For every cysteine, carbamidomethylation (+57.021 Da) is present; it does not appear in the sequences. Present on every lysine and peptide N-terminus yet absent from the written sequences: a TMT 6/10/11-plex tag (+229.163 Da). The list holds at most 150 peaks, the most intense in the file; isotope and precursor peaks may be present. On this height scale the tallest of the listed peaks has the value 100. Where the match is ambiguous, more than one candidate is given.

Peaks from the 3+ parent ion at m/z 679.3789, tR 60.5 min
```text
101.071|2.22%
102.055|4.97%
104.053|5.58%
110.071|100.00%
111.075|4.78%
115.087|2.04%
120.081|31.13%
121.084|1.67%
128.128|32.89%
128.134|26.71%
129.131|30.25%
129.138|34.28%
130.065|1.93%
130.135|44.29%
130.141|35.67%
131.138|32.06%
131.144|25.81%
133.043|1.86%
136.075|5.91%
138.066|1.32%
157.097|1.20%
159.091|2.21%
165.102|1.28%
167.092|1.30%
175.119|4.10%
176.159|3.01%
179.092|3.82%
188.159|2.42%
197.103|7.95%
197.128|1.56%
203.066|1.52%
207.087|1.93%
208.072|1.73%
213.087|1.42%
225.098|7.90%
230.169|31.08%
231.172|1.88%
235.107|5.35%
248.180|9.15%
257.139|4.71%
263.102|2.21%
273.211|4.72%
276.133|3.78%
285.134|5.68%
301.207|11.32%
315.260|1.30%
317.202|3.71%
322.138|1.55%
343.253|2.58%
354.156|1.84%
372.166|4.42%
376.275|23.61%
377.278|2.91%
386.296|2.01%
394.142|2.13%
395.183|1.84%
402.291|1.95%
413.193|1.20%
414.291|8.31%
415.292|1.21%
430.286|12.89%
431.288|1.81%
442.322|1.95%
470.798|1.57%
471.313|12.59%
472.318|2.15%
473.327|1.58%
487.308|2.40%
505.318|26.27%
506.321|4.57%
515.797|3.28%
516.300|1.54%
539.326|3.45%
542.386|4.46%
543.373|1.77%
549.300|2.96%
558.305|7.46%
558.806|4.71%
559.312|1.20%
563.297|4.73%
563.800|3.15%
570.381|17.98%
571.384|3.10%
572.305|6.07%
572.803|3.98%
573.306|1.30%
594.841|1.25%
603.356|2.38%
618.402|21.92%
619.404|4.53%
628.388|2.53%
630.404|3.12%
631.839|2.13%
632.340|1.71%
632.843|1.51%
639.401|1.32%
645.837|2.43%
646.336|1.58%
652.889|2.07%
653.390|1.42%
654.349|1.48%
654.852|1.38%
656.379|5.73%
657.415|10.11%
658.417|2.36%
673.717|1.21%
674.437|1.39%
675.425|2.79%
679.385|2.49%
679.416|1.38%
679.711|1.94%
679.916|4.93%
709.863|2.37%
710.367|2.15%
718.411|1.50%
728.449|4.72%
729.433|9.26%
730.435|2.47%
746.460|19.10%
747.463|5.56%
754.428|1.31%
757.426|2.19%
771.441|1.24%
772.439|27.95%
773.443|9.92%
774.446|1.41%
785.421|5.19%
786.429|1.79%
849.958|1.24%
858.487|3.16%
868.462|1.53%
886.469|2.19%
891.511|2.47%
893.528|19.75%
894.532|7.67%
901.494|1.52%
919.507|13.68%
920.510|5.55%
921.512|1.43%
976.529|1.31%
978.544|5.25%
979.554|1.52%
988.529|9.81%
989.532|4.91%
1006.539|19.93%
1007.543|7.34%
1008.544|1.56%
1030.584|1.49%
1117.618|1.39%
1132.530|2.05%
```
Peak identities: y1 = 376.275 | y2 = 505.318 | y3 = 618.402 | y4 = 746.460 | y5 = 893.528 | y6 = 1030.584 | y6++ = 515.797 | y7 = 1117.618 | y13++ = 868.462 | b1 = 301.207 | b2 = 414.291 | b3 = 471.313 | b4 = 570.381 | b5 = 657.415 | b6 = 772.439 | b7 = 919.507 | b8 = 1006.539 | b9++ = 572.305 | b10++ = 645.837 | b11++ = 709.863 | y2-H2O = 487.308 | y4-H2O = 728.449 | y4-NH3 = 729.433 | b5-H2O = 639.401 | b6-H2O = 754.428 | b7-H2O = 901.494 | b8-H2O = 988.529 | b9-H2O++ = 563.297 | a1 = 273.211 | a2 = 386.296 | a4 = 542.386 | a7 = 891.511 | a8 = 978.544 | internal GV = 157.097 | internal SH-CO = 197.103 | internal SN[+0.9840] = 203.066 | internal SH-H2O = 207.087 | internal SH = 225.098 | internal FS = 235.107 | internal HF-CO = 257.139 | internal N[+0.9840]F = 263.102 | internal FQ = 276.133 | internal HF = 285.134 | internal FSH-H2O = 354.156 | internal FSH = 372.166 | internal HFQ = 413.193 | imm(Q) = 101.071 | imm(E) = 102.055 | imm(H) = 110.071 | imm(F) = 120.081 | tag ion = 230.169 | reporter = 128.128 | reporter = 128.134 | reporter = 129.131 | reporter = 129.138 | reporter = 130.135 | reporter = 130.141 | reporter = 131.138 | reporter = 131.144 | imm(H) isotope = 111.075 | imm(F) isotope = 121.084 | tag ion isotope = 231.172 | y1 isotope = 377.278 | b2 isotope = 415.292 | b3 isotope = 472.318 | y2 isotope = 506.321 | y6++ isotope = 516.300 | b9-H2O++ isotope = 563.800 | b4 isotope = 571.384 | b9++ isotope = 572.803 | b9++ 2nd isotope = 573.306 | y3 isotope = 619.404 | b10++ isotope = 646.336 | b5 isotope = 658.417 | b11++ isotope = 710.367 | y4-NH3 isotope = 730.435 | y4 isotope = 747.463 | b6 isotope = 773.443 | b6 2nd isotope = 774.446 | y5 isotope = 894.532 | b7 isotope = 920.510 | b7 2nd isotope = 921.512 | a8 isotope = 979.554 | b8-H2O isotope = 989.532 | b8 isotope = 1007.543 | b8 2nd isotope = 1008.544
Top candidate: ALGVSN[+0.9840]FSHFQIEK 0.99
PTMs: deamidation on N6; Calculated mass: 2035.1144 Da; Precursor mass error: +0.2 ppm; Bonds covered: 13 of 13; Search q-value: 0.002; Species: Homo sapiens; Precursor neutral mass: 2035.115 Da

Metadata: The sample originates from Homo sapiens. Sample conditions: strain: A549; material: cells; time: 3 days after transfection; medium: DMEM with 10% fetal calf serum; mixed conditions: siControl and siKMT9alpha knock-down, 4 replicates each. The protease used was trypsin. Spectra from Q Exactive, fragmentation method HCD.